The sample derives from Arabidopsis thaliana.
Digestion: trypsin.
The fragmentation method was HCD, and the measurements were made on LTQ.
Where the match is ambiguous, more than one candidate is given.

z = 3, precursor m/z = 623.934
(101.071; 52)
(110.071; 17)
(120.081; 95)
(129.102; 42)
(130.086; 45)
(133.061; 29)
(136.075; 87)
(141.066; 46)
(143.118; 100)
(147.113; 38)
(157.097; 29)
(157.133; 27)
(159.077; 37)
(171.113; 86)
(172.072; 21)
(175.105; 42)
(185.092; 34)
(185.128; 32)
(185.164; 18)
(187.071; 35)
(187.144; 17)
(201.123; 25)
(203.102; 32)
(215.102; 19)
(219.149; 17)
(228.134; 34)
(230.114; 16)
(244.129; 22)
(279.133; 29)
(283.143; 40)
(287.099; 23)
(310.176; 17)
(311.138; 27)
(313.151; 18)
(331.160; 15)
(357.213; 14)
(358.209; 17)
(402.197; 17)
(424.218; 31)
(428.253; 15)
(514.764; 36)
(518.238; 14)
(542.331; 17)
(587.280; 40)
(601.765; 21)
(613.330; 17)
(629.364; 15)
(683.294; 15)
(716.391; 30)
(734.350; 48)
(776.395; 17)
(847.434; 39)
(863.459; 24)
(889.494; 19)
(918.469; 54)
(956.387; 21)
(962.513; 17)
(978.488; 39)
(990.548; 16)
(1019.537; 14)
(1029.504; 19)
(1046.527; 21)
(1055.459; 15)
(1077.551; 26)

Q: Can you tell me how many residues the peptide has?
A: 16 residues.

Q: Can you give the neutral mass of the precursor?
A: 1868.780 Da [(m/z − 1.00728) × 3].

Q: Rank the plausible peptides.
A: {"ADGNFYFVDADHC[Carbamidomethyl]PNK": "very high"}

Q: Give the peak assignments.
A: 120.081 -> F immonium | 136.075 -> Y immonium | 130.086 -> y1-17 | 129.102 -> y1-18 | 147.113 -> y1 | 159.077 -> a2 | 187.071 -> b2 | 287.099 -> int DGN | 244.129 -> y2-17 | 601.765 -> y10^2 | 956.387 -> y8 | 110.071 -> H immonium | 358.209 -> y3 | 1055.459 -> y9 | 683.294 -> y11^2 | 518.238 -> y4
Further peaks fit a co-eluting peptide: TTQALFYNYK/2 at m/z 624.82, with 203.102 -> b2 | 310.176 -> y2 | 331.160 -> b3 | 402.197 -> b4 | 424.218 -> y3 | 587.280 -> y4 | 734.350 -> y5 | 847.434 -> y6 | 918.469 -> y7 | 1046.527 -> y8